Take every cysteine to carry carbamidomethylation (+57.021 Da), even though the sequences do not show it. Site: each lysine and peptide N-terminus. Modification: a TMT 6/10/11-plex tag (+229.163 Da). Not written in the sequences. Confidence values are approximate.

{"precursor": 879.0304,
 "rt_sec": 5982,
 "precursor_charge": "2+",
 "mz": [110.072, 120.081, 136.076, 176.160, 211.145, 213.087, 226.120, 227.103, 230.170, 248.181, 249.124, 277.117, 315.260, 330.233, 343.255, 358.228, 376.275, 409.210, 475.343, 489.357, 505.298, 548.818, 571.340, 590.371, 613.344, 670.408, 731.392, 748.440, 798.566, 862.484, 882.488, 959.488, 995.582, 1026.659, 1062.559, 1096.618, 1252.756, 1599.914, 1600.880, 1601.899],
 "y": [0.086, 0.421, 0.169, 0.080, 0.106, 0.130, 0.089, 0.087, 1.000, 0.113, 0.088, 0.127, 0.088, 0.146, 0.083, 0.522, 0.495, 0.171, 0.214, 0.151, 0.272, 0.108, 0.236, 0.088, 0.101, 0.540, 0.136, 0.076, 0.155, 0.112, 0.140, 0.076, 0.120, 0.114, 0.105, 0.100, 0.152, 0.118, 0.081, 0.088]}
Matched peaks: 376.275 -> y1, 475.343 -> y2, 748.440 -> y5, 1252.756 -> y7, 358.228 -> b1, 505.298 -> b2, 330.233 -> a1, 120.081 -> imm F, 230.170 -> intact tag
Top hit: QFFKSGEVK
Match probability: 99%
Close rivals: -
Precursor error: -1.7 ppm
Intensity explained: 45%
Bond coverage: 5 of 8
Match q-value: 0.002
Neutral mass: 1756.046 Da

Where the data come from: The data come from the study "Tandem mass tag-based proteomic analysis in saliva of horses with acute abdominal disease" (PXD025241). The biological source of the sample is Equus caballus. Sample conditions: material: saliva; mixed conditions: acute abdominal disease and healthy horses with pooled internal standard. Protease for the digest: trypsin. Acquisition instrument: Q Exactive Plus.